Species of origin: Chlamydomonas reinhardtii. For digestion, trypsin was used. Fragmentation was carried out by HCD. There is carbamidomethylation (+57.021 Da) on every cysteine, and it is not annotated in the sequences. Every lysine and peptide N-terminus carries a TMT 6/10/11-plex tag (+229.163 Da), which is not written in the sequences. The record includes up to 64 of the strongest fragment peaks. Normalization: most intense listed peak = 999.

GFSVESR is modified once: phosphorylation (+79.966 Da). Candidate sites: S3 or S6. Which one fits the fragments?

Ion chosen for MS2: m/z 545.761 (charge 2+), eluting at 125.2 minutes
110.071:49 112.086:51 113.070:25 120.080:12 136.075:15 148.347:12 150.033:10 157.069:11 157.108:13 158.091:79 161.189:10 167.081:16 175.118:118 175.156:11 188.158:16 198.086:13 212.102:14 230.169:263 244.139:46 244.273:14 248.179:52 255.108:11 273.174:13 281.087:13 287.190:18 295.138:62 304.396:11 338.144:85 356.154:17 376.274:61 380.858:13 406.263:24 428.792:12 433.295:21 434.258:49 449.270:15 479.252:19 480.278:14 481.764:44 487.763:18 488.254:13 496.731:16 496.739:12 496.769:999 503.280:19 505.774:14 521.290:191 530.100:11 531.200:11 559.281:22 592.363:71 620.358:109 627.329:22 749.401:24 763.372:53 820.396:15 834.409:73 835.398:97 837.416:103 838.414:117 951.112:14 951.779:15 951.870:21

A fit to b3 at 521.290, b4 at 620.358 and b5 at 749.401 is obtained with S6 and not with S3. The modification is placed on S6, which gives GFSVES[Phospho]R.

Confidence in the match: almost certain, 99%
Fragment annotation:
112.09 imm. R-NH3
120.08 imm. F
157.11 y1-H2O
158.09 y1-NH3
175.12 y1
230.17 cleaved tag
244.14 y2-H3PO4
287.19 b1
406.26 a2
434.26 b2
496.77 precursor-H3PO4++
503.28 b3-H2O
521.29 b3
559.28 y5-H3PO4
592.36 a4
620.36 b4
749.40 b5